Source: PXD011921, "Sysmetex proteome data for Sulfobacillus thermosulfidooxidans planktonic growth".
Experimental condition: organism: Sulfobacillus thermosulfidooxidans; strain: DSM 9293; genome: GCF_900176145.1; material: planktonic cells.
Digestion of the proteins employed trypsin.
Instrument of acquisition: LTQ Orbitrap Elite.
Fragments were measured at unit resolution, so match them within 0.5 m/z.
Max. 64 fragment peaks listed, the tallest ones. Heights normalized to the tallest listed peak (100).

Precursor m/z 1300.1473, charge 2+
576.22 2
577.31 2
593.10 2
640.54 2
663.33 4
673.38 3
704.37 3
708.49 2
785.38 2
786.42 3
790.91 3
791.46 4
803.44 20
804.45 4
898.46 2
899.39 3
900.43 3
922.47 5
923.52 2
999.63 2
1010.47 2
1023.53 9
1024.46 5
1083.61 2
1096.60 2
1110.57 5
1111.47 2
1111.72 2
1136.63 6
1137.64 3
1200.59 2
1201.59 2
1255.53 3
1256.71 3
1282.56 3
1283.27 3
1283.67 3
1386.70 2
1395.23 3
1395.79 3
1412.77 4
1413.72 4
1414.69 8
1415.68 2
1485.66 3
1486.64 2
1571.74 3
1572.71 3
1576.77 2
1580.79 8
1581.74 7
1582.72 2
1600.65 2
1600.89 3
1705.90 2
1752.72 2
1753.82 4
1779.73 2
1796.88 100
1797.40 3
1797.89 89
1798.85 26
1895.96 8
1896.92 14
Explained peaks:
663.33: y6
704.37: b6
786.42: b7-NH3
791.46: y7
803.44: b7
804.45: b7 M+1
900.43: b8
922.47: y8
923.52: y8 M+1
1023.53: y9
1024.46: y9 M+1
1096.60: b10-H2O
1136.63: y10
1137.64: y10 M+1
1283.67: b12-NH3
1414.69: y12
1415.68: y12 M+1
1485.66: y13
1486.64: y13 M+1
1576.77: b14
1600.89: y14
1796.88: y16
1895.96: y17
Interpretation: YADLLQVPVDADYLTMQGNAVFR - firm
Modifications: none
Calculated mass: 2598.2788 Da
Precursor error: +0.5 ppm
Share of listed intensity explained: 47%
Bonds covered: 11 of 22
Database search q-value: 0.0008